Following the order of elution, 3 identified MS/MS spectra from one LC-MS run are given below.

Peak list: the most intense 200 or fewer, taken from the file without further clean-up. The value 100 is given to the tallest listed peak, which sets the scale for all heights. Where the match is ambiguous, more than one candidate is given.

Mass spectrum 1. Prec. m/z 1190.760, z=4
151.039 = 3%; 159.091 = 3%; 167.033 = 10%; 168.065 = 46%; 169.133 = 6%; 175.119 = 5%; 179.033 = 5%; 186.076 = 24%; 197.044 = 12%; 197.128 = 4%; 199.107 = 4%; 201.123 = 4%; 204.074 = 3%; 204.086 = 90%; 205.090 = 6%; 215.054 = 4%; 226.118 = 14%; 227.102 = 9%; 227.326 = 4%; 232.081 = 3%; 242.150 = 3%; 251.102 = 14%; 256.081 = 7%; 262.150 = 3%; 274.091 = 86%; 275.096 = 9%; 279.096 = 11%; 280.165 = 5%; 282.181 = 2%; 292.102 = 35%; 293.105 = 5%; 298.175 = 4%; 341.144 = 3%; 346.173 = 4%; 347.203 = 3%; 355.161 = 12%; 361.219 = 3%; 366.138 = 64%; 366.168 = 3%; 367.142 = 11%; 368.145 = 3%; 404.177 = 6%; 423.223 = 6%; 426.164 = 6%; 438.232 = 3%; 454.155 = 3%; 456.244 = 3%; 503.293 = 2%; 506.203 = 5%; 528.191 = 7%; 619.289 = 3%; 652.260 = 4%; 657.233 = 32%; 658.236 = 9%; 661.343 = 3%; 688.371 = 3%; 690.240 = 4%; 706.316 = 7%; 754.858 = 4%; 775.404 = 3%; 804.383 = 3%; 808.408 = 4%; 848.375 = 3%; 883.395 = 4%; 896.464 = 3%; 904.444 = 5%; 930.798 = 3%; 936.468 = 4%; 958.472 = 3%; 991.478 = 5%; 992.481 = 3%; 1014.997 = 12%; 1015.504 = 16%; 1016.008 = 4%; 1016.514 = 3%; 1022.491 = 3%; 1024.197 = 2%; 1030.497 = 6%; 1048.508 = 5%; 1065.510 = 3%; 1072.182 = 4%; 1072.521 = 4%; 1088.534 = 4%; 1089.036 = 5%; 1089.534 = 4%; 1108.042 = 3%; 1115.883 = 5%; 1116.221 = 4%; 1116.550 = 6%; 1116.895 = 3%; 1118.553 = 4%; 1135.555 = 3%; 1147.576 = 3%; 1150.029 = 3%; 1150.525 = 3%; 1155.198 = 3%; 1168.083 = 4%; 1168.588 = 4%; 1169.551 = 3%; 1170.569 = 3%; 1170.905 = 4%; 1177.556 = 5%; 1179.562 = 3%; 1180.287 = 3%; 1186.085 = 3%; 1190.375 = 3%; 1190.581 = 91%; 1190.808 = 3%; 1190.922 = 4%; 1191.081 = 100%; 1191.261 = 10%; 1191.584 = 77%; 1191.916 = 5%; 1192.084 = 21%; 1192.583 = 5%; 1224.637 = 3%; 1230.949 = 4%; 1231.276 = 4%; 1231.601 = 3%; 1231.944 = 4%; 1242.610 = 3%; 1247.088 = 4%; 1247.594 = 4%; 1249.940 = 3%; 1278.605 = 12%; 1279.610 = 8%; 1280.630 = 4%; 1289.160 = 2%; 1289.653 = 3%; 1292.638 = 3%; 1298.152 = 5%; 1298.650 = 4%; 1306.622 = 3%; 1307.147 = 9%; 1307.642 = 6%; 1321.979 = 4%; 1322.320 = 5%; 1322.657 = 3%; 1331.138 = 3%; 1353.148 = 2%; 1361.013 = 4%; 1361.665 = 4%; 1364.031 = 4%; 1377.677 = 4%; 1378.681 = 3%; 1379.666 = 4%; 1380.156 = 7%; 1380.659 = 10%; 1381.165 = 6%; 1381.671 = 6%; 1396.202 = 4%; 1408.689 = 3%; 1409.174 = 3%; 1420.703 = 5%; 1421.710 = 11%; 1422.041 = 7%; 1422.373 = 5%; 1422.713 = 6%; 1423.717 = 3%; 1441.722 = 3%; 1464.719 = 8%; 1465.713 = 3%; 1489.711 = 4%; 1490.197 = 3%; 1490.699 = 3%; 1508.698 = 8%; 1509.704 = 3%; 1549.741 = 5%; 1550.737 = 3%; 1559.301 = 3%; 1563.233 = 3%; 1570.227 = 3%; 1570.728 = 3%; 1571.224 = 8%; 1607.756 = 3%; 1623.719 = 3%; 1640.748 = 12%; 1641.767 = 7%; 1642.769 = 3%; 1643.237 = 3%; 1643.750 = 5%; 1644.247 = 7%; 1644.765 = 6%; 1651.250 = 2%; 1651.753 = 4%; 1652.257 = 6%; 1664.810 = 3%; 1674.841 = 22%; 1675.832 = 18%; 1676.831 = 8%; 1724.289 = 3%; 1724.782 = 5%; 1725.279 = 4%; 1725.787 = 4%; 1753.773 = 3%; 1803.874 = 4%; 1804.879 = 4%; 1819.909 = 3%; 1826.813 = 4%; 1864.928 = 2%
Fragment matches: imm W at 159.091, HexNAc-2H2O at 168.065, y1 at 175.119, HexNAc-H2O at 186.076, int(SL) at 201.123, HexNAc at 204.086, HexNAc iso1 at 205.090, int(QL) at 242.150, NeuAc-H2O at 274.091, NeuAc-H2O iso1 at 275.096, NeuAc at 292.102, NeuAc iso1 at 293.105, HexHexNAc at 366.138, HexHexNAc iso1 at 367.142, HexHexNAc iso2 at 368.145, Hex2HexNAc at 528.191, HexHexNAcNeuAc at 657.233, HexHexNAcNeuAc iso1 at 658.236, y5 at 661.343, y6 at 808.408, y7 at 936.468, y9 at 1179.562, Y1+Fuc²⁺ at 1379.666, Y1+Fuc²⁺ iso1 at 1380.156, Y1+Fuc²⁺ iso2 at 1380.659, Y1+Fuc²⁺ iso3 at 1381.165, y11 at 1420.703, y12 at 1549.741, y12 iso1 at 1550.737, Y4²⁺ at 1570.227, Y4²⁺ iso1 at 1570.728, Y4²⁺ iso2 at 1571.224
Suggested sequence: MLN(+2350.83)TSSLLEQLNEQFNWVSR [90%]
Mods: an N-glycan of composition HexNAc4Hex5Fuc1NeuAc2 on N3
Calculated monoisotopic mass: 4759.0098 Da
Explained intensity: 32%

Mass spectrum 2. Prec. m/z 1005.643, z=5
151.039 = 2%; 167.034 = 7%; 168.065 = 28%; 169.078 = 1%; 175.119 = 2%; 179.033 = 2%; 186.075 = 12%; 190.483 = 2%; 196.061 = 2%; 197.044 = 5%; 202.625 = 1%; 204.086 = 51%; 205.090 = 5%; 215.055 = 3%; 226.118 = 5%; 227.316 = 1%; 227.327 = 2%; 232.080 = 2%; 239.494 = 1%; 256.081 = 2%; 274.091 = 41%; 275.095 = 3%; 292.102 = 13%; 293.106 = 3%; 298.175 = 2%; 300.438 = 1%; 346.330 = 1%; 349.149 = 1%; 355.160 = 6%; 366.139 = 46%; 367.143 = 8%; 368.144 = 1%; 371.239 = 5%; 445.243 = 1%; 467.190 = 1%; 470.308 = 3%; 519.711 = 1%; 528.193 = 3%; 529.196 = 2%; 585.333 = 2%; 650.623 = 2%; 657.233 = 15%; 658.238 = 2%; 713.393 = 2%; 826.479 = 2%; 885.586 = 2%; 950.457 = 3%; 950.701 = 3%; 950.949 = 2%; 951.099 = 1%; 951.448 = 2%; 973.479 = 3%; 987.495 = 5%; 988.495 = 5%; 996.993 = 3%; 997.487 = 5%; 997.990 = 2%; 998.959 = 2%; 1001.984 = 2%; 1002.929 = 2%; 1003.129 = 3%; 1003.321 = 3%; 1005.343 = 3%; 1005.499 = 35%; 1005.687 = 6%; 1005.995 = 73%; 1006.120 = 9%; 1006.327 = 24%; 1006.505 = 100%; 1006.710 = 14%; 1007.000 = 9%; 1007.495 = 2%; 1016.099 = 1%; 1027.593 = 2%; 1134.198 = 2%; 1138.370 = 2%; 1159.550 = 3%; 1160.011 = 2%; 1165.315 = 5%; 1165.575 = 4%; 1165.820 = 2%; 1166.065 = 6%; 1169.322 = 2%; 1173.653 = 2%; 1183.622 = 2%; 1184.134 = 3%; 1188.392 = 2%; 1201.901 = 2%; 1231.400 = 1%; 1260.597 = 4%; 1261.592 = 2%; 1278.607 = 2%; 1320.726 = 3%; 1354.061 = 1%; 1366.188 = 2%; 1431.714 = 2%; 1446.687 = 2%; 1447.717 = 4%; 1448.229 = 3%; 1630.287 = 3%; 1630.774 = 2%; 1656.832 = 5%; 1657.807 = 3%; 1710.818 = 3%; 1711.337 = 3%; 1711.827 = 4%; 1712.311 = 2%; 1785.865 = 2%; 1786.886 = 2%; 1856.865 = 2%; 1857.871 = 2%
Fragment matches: HexNAc-2H2O at 168.065, y1 at 175.119, HexNAc-H2O at 186.075, HexNAc at 204.086, HexNAc iso1 at 205.090, NeuAc-H2O at 274.091, NeuAc-H2O iso1 at 275.095, NeuAc at 292.102, NeuAc iso1 at 293.106, HexHexNAc at 366.139, HexHexNAc iso1 at 367.143, HexHexNAc iso2 at 368.144, y3 at 371.239, y4 at 470.308, Hex2HexNAc at 528.193, Hex2HexNAc iso1 at 529.196, y5 at 585.333, HexHexNAcNeuAc at 657.233, HexHexNAcNeuAc iso1 at 658.238, y6 at 713.393, y7 at 826.479, y10 at 1173.653, Y1²⁺ at 1183.622, Y1²⁺ iso1 at 1184.134, y11 at 1320.726, Y3²⁺ at 1366.188
Suggested sequence: VSN(+2861.00)QTLSLFFTVLQDVPVR [90%]
Mods: an N-glycan of composition HexNAc5Hex6NeuAc3 on N3
Calculated monoisotopic mass: 5023.1736 Da
Explained intensity: 36%

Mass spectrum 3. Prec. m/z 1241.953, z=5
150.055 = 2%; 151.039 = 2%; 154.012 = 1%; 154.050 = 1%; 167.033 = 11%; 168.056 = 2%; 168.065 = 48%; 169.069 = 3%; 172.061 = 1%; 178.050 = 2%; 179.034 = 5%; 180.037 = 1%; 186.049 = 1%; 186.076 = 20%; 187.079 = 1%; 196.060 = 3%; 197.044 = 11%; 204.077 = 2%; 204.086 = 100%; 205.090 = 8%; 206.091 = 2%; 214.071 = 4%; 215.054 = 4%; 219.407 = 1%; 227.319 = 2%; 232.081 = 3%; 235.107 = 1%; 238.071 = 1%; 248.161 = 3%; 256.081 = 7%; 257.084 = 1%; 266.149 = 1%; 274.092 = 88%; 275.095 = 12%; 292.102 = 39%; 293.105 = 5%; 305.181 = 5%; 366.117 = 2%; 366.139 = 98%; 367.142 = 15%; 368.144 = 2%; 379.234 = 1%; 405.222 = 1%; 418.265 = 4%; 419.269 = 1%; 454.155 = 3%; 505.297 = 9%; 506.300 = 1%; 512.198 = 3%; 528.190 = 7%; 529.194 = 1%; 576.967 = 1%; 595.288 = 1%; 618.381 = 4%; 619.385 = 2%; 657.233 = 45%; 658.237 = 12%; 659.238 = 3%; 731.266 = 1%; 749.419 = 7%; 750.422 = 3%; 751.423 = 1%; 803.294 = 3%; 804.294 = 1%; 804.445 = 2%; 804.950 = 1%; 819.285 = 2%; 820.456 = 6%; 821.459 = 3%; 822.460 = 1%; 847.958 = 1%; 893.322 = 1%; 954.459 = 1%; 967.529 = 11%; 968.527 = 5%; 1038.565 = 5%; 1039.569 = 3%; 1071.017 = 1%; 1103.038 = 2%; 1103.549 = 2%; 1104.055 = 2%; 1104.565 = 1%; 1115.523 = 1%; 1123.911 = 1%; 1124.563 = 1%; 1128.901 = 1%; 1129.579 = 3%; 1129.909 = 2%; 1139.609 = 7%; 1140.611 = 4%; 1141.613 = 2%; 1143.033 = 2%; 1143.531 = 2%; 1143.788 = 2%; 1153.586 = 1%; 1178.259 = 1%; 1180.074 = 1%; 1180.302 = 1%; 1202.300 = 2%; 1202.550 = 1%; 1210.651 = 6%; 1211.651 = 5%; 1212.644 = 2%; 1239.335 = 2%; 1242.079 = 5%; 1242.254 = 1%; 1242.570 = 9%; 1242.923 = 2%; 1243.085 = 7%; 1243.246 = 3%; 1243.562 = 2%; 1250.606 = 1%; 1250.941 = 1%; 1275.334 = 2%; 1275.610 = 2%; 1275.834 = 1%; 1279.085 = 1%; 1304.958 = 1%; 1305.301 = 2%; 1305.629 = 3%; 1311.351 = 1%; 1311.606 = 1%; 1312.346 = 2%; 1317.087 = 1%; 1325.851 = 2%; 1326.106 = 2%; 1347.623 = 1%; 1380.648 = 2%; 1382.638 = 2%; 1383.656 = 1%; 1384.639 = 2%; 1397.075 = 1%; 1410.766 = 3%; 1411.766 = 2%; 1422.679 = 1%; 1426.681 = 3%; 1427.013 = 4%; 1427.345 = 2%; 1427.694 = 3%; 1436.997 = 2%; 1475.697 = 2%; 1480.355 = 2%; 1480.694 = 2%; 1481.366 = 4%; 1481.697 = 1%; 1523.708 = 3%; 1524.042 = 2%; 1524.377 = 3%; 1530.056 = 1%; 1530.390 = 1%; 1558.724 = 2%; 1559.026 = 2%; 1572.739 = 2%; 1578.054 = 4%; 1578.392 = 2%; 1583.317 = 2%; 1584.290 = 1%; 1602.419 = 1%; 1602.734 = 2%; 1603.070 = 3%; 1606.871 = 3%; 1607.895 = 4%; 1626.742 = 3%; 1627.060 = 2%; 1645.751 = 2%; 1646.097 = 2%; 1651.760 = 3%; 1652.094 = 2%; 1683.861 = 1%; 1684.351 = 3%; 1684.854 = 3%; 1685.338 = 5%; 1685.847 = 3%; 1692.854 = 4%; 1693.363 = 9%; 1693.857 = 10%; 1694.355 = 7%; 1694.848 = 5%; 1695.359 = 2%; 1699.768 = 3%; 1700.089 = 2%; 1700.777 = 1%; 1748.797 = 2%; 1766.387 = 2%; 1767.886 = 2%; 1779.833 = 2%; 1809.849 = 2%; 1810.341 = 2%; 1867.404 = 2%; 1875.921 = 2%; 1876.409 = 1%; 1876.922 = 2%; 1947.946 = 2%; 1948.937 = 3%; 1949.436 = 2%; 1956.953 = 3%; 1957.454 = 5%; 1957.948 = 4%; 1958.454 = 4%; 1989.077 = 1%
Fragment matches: HexNAc-2H2O at 168.065, HexNAc-2H2O iso1 at 169.069, HexNAc-H2O at 186.076, HexNAc-H2O iso1 at 187.079, HexNAc at 204.086, HexNAc iso1 at 205.090, HexNAc iso2 at 206.091, int(FS) at 235.107, y2 at 248.161, NeuAc-H2O at 274.092, NeuAc-H2O iso1 at 275.095, NeuAc at 292.102, NeuAc iso1 at 293.105, y3 at 305.181, HexHexNAc at 366.139, HexHexNAc iso1 at 367.142, HexHexNAc iso2 at 368.144, y4 at 418.265, y4 iso1 at 419.269, y5 at 505.297, y5 iso1 at 506.300, HexHexNAcFuc at 512.198, Hex2HexNAc at 528.190, Hex2HexNAc iso1 at 529.194, y6 at 618.381, y6 iso1 at 619.385, HexHexNAcNeuAc at 657.233, HexHexNAcNeuAc iso1 at 658.237, HexHexNAcNeuAc iso2 at 659.238, y7 at 749.419, y7 iso1 at 750.422, y7 iso2 at 751.423, y8 at 820.456, y8 iso1 at 821.459, y8 iso2 at 822.460, y9 at 967.529, y9 iso1 at 968.527, y10 at 1038.565, y10 iso1 at 1039.569, y11 at 1139.609, y11 iso1 at 1140.611, y11 iso2 at 1141.613, y12 at 1210.651, y12 iso1 at 1211.651, y12 iso2 at 1212.644, Y3³⁺ at 1250.606, Y3³⁺ iso1 at 1250.941, y14 at 1410.766, y14 iso1 at 1411.766, b14-NH3 at 1558.724, y16 at 1606.871, Y1²⁺ at 1692.854, Y1²⁺ iso1 at 1693.363, Y1²⁺ iso2 at 1693.857, Y1²⁺ iso3 at 1694.355
Suggested sequence: QLAHQSNSTNIFFSPVSIATAFAMLSLGTK carrying about 3024 Da of N-glycan of unsettled composition [90%]

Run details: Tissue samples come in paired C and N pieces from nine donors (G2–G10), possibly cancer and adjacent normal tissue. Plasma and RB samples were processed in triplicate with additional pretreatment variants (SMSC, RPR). The sample: material: plasma. Digestion was done with trypsin. Tandem mass spectra were obtained by HCD.